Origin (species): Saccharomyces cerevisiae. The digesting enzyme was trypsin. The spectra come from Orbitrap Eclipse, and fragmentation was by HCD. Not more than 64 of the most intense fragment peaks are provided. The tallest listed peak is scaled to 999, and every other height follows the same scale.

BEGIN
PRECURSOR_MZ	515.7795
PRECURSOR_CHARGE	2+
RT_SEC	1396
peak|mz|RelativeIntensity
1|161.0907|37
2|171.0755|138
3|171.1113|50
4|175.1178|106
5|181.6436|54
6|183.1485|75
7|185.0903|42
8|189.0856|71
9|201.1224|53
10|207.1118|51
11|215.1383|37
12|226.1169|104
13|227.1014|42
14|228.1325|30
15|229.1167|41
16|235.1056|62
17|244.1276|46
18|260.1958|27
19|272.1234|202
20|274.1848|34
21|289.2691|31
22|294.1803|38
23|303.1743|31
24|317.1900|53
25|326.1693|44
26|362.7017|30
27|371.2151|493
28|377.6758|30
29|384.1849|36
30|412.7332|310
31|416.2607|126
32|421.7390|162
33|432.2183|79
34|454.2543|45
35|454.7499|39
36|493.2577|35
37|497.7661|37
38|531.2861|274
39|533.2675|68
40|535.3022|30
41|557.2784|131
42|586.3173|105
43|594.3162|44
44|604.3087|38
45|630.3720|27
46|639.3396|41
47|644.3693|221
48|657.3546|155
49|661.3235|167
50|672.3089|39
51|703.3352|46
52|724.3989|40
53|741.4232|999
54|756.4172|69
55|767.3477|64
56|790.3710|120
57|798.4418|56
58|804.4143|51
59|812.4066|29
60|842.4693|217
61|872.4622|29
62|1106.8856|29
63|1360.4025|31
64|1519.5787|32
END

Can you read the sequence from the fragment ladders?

The precursor m/z of 515.7795 at charge 2+ translates to a neutral mass of 1029.544 Da.

y ions, from the C-terminus, starting at water plus a proton (19.018):
y1 175.1178: +156.1000 = R
y2 303.1743: +128.0565 = Q
y3 416.2607: +113.0864 = L/I
y4 531.2861: +115.0254 = D
y5 644.3693: +113.0832 = L/I
y6 741.4232: +97.0539 = P
y7 842.4693: +101.0461 = T
How far from the last y ion to MH+? 188.08 = maybe S + T; order not shown

Reading, N- to C-terminus: [gap 188.08]TPLDLQR (unresolved stretches are given as masses). Mass does not tell L from I, so L stands for either.

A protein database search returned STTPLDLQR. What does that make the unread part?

188.08 = ST (calculated 188.080)
The whole peptide comes to 1029.545 Da, against 1029.544 measured.

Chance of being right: 0.99
Interpreted peaks: {"a2": 161.0907, "b2-18": 171.0755, "y1": 175.1178, "b2": 189.0856, "LD-28 internal": 201.1224, "LD internal": 229.1167, "b3-18": 272.1234, "y2": 303.1743, "PLD internal": 326.1693, "y6-17^2+": 362.7017, "y6^2+": 371.2151, "y7-18^2+": 412.7332, "y3": 416.2607, "y7^2+": 421.7390, "y4": 531.2861, "y5": 644.3693, "y6-17": 724.3989, "y6": 741.4232, "y7": 842.4693}